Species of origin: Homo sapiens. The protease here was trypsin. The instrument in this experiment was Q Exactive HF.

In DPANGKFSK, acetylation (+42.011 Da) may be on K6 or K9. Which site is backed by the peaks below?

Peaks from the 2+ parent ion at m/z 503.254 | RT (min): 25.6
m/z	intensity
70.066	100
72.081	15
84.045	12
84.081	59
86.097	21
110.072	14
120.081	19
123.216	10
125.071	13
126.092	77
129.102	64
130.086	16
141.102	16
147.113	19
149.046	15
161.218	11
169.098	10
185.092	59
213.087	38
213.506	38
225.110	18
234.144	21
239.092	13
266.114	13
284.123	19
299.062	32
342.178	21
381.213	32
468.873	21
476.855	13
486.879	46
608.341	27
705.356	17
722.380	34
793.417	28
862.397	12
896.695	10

The ions y1 at 147.113, y2 at 234.144 and y3 at 381.213 fit K6 and not K9. Modification site K6, peptide DPANGK(+42.01)FSK.

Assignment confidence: 0.99
Assignments: {"147.113": "y1", "234.144": "y2", "381.213": "y3", "608.341": "y5", "722.380": "y6", "793.417": "y7", "213.087": "b2", "284.123": "b3", "129.102": "y1-18", "130.086": "y1-17", "705.356": "y6-17", "266.114": "b3-18", "185.092": "a2", "141.102": "internal-PA-28", "169.098": "internal-PA", "342.178": "internal-NGK(+42.01)", "70.066": "imm. P", "84.081": "imm. K-17", "120.081": "imm. F", "126.092": "imm. K(ac)-17"}